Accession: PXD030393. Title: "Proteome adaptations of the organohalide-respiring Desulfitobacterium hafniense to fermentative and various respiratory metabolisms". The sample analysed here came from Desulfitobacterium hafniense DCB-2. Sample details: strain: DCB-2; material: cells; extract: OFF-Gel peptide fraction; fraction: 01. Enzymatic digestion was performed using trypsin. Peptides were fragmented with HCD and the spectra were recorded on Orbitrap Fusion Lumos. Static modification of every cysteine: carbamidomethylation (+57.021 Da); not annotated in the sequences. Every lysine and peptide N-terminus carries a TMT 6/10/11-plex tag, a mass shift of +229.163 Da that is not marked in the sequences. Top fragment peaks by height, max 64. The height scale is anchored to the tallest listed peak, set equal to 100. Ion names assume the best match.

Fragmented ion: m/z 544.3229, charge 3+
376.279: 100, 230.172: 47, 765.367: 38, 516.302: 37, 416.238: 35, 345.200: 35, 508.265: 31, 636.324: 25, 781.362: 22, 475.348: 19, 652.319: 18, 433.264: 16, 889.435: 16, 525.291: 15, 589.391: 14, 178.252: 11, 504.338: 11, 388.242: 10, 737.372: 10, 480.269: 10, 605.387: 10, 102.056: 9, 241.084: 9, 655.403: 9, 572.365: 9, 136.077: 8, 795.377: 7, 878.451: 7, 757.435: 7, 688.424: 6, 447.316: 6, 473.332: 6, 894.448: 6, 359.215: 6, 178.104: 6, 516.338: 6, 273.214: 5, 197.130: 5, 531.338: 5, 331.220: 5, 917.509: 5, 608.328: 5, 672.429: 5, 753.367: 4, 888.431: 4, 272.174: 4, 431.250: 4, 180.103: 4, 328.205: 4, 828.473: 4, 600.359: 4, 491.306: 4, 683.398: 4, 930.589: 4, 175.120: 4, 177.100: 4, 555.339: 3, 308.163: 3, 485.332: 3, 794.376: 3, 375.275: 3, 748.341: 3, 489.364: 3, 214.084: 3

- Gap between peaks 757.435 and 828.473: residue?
  Observed difference: 71.038. Matching residue: alanine (A). Residue mass: 71.037.

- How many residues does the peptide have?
  The peptide is 12 residues long.

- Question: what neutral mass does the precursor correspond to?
  Result 1629.947 Da; calc: (m/z − 1.00728) × 3.

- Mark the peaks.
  [(102.056, "immonium E"), (230.172, "intact tag"), (331.220, "b1"), (376.279, "y1"), (447.316, "y2"), (504.338, "y3"), (531.338, "b3"), (757.435, "b5"), (828.473, "b6")]

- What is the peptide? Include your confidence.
  TLSPEAEAVGAK, high, 99%

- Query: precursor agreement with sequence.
  The deviation from the calculated m/z of 544.3187 is +7.7 ppm.

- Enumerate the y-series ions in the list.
  y1, y2 and y3.